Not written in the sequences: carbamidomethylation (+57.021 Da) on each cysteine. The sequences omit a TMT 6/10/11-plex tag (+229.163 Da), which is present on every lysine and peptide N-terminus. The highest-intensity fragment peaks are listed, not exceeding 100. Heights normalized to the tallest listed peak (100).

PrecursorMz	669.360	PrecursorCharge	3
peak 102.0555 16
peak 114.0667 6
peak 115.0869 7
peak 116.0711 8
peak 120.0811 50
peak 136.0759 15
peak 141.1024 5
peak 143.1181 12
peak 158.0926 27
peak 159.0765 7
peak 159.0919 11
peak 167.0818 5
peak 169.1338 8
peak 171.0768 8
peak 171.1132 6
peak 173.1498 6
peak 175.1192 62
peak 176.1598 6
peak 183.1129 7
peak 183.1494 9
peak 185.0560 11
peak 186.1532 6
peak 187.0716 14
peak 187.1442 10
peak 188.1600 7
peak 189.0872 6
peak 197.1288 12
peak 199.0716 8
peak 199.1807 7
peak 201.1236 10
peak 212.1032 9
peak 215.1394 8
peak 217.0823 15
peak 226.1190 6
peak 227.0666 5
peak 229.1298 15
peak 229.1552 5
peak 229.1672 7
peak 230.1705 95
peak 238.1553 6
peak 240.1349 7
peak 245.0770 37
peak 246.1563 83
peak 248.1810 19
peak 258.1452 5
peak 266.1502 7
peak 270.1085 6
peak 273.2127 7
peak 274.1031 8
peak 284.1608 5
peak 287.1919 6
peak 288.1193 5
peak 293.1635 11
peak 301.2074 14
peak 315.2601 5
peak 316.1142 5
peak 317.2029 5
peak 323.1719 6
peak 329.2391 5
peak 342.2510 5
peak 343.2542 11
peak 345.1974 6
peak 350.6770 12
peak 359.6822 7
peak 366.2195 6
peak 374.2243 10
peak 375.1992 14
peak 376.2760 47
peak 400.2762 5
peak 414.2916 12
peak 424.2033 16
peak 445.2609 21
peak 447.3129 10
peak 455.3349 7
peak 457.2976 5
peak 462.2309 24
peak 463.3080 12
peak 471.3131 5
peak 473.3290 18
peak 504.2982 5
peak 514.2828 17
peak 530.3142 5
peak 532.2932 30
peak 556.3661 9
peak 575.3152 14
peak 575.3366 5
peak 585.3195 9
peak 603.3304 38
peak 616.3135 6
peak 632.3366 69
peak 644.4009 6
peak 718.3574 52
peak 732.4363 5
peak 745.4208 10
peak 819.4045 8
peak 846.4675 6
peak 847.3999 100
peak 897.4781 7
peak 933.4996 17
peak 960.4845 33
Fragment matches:
y1 +R	175.1192
y2 +A	246.1563
y3 +E	375.1992
y4 +S	462.2309
y5 +L	575.3152
y6 +G	632.3366
y7 +L	745.4208
y8 +T	846.4675
y9 +S	933.4996
b1 +G	287.1919
b2 +S	374.2243
b3 +A	445.2609
b4 +S	532.2932
b5 +A	603.3304
b6 +D	718.3574
b7 +E	847.3999
b8 +L	960.4845
y1-NH3	158.0926
y2-NH3	229.1298
b4-H2O	514.2828
b5-H2O	585.3195
a4	504.2982
a5	575.3366
a7	819.4045
internal LG-CO	143.1181
internal SA	159.0765
internal ST-H2O	171.0768
internal LG	171.1132
internal LS-H2O	183.1129
internal AD	187.0716
internal TL-CO	187.1442
internal ST	189.0872
internal TL-H2O	197.1288
internal SE-H2O	199.0716
internal LS	201.1236
internal TL	215.1394
internal SE	217.0823
internal DE-H2O	227.0666
internal GLS-H2O	240.1349
internal DE	245.0770
internal GLS	258.1452
internal SEA-H2O	270.1085
internal SAD	274.1031
internal SEA	288.1193
internal ADE	316.1142
Imm-E	102.0555
cleaved tag	230.1705
Assignment: GSASADELLSTLGLSEAR (confident, 99%)
Modified residues: only the fixed ones; Calculated mass: 2005.0531 Da; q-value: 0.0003

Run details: The specimen is from Emiliania huxleyi. The protease here was trypsin. Precursors were fragmented using HCD; instrument: Q Exactive HF.